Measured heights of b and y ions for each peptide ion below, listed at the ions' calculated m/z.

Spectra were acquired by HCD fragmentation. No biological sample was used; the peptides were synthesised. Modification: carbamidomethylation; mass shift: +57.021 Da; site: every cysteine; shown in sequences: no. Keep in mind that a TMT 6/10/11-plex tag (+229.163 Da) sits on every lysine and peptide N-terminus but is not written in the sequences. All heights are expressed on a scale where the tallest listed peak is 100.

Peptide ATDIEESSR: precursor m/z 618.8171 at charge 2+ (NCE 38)
{175.119, 50} "y1"
{262.151, 5} "y2"
{301.207, 25} "b1"
{349.183, 41} "y3"
{402.255, 10} "b2"
{478.226, 32} "y4"
{517.282, 100} "b3"
{607.268, 6} "y5"
{630.366, 36} "b4"
{720.352, 75} "y6"
{759.409, 56} "b5"
{835.379, 10} "y7"
{888.451, 40} "b6"
{936.427, 26} "y8"
{975.483, 14} "b7"
{1062.515, 14} "b8"

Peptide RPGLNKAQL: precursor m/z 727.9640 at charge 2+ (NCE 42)
{260.160, 3} "y2"
{386.271, 100} "b1"
{535.332, 7} "y8^2"
{540.346, 11} "b3"
{562.869, 18} "b6^2"
{598.387, 20} "b7^2"
{653.430, 7} "b4"
{662.417, 22} "b8^2"
{688.456, 11} "y4"
{767.473, 16} "b5"
{802.498, 11} "y5"
{915.582, 8} "y6"
{972.604, 7} "y7"
{1069.657, 68} "y8"

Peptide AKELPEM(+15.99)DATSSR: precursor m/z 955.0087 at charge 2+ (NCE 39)
{175.119, 24} "y1"
{262.151, 8} "y2"
{301.207, 10} "b1"
{349.183, 14} "y3"
{450.231, 5} "y4"
{521.268, 100} "y5"
{563.847, 7} "b6^2"
{636.295, 10} "y6"
{658.465, 16} "b2"
{694.878, 5} "b8^2"
{730.397, 4} "b9^2"
{787.508, 44} "b3"
{900.592, 30} "b4"
{997.645, 2} "b5"
{1009.425, 3} "y9"
{1122.510, 2} "y10"
{1126.687, 7} "b6"

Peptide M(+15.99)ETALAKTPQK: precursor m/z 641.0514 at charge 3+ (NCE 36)
{301.197, 5} "y3^2"
{376.276, 30} "y1"
{377.206, 5} "b1"
{504.334, 5} "y2"
{506.248, 5} "b2"
{530.350, 20} "y5^2"
{565.869, 20} "y6^2"
{601.387, 100} "y3"
{610.360, 15} "b7^2"
{622.411, 15} "y7^2"
{657.929, 45} "y8^2"
{660.883, 15} "b8^2"
{702.435, 30} "y4"
{708.453, 20} "y9^2"
{772.974, 25} "y10^2"